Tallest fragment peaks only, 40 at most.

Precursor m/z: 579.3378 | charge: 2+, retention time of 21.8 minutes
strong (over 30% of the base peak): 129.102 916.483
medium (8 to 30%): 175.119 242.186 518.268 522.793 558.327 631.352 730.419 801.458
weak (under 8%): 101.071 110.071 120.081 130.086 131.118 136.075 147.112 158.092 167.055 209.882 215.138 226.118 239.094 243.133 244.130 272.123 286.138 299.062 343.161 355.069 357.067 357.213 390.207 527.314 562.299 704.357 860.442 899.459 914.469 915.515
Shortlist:
1. LKDAVIQNTR | 0.99
Modified residues: none | Formula: C49H88N16O16 | Monoisotopic mass: 1156.6564 Da | Matched intensity: 50% | Backbone bonds with an ion: 8 of 9 | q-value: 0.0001 | Protein: Long-chain fatty acid transport protein 5 (Slc27a5, Q4LDG0) | Residues: 162-171 | Species: Mus musculus | Order taken from the database: N8-T9
Fragment ions: 101.071 (imm(Q)), 158.092 (y(1)-NH3), 175.119 (y(1)), 242.186 (b(2)), 244.130 (internal-KD), 286.138 (internal-DAV), 357.213 (b(3)), 390.207 (y(3)), 518.268 (y(4)), 522.793 (y(9)++), 527.314 (b(5)), 631.352 (y(5)), 730.419 (y(6)), 801.458 (y(7)), 899.459 (y(8)-NH3), 916.483 (y(8))

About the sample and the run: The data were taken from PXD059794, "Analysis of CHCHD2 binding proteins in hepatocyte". Organism(s): Mus musculus. Sample details: material: primary hepatocytes; genotype: overexpression of human CHCHD2 (adenovirus); extract: co-immunoprecipitation eluate. Protease for the digest: trypsin. Data were collected on Q Exactive HF.